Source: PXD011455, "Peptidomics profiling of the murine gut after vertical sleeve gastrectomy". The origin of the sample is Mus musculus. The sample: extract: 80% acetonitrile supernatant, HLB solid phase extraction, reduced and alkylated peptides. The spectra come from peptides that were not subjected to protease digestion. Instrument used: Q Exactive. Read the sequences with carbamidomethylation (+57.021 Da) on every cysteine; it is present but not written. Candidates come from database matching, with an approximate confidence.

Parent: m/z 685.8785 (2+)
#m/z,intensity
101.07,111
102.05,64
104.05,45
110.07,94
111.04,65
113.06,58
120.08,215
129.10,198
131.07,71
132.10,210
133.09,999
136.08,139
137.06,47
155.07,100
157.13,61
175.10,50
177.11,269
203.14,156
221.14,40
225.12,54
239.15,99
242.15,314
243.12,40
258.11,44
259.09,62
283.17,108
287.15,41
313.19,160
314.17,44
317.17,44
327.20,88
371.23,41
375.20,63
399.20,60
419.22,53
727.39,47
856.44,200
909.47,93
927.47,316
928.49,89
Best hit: IQLGSVEEAIQAL
Estimated confidence: 0.99
Chemical formula: C60H103N15O21
Mass error: -2.1 ppm
Matched intensity: 35%
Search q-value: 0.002
Source protein: Polypyrimidine tract-binding protein 3 (Ptbp3, Q8BHD7)
Position in protein: 488-500
Measured neutral mass: 1369.742 Da
Stretches of unproven order: I1-Q2, L3-E7, I10-Q11
Assignments:
- 101.07: immonium Q
- 102.05: immonium E
- 132.10: y(1)
- 203.14: y(2)
- 225.12: b(2)-17
- 242.15: b(2)
- 313.19: y(3)-18
- 314.17: y(3)-17
- 727.39: b(7)
- 856.44: b(8)
- 909.47: b(9)-18
- 927.47: b(9)